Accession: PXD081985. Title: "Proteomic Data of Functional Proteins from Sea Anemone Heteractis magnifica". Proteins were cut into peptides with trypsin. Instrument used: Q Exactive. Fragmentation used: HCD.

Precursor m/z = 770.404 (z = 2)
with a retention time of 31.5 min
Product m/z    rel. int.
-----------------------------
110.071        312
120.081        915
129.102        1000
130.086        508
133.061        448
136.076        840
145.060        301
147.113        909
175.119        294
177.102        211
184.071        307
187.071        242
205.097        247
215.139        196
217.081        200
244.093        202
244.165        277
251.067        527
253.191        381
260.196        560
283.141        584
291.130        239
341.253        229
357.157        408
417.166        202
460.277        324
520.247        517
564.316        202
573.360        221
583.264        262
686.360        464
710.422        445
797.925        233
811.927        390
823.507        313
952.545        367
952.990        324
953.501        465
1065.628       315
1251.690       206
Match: GSGSGELEIHLAEIK
Conf.: confident, 99%
Could also be: -
Mods: none
Chemical formula: C66H110N18O24
Calculated mass: 1538.7940 Da
Matched intensity: 39%
Backbone bonds with an ion: 10 of 14
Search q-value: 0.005
Measured neutral mass: 1538.793 Da
Order taken from the database: G1-S2, G3-S4, G5-E6, A12-E13
Fragment annotation: y1+ 147.113, y2+ 260.196, y4+ 460.277, y5+ 573.360, y6+ 710.422, y7+ 823.507, y8+ 952.545, y9+ 1065.628, y11+ 1251.690, b2+ 145.060, y1-H2O+ 129.102, y1-NH3+ 130.086, b3-H2O+ 184.071, imm. H 110.071